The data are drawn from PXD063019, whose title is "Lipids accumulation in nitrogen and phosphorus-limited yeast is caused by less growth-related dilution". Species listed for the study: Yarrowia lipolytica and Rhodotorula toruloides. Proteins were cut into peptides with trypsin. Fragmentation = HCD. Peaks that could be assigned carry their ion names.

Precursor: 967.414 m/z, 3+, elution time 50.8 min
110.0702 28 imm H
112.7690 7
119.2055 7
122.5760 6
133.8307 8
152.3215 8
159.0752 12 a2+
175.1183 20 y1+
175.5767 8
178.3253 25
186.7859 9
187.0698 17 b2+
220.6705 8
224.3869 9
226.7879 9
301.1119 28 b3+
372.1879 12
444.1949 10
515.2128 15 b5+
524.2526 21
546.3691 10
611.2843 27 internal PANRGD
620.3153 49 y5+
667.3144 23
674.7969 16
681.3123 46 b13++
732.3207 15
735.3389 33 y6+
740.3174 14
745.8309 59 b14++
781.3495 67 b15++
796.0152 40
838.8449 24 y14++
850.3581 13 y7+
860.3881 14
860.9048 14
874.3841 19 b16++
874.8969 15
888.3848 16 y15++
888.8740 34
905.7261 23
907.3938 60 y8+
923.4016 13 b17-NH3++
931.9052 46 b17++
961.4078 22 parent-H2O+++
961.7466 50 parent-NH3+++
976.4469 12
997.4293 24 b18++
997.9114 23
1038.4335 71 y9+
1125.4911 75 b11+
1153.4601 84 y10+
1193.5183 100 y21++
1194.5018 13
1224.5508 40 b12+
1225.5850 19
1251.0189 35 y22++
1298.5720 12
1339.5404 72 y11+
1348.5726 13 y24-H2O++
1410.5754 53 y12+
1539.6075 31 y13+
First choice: GENVDPANRGDVHEAWDMGDDSQVMR
How sure: very strong
Other contenders: none close
Modifications: none | Chemical formula: C117H178N38O45S2 | Calculated mass: 2899.2250 Da | Bond coverage: 16 of 25 | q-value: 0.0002 | Precursor neutral mass: 2899.220 Da | Order not fixed by the main ion series: G1-E2, P6-D11, S22-M25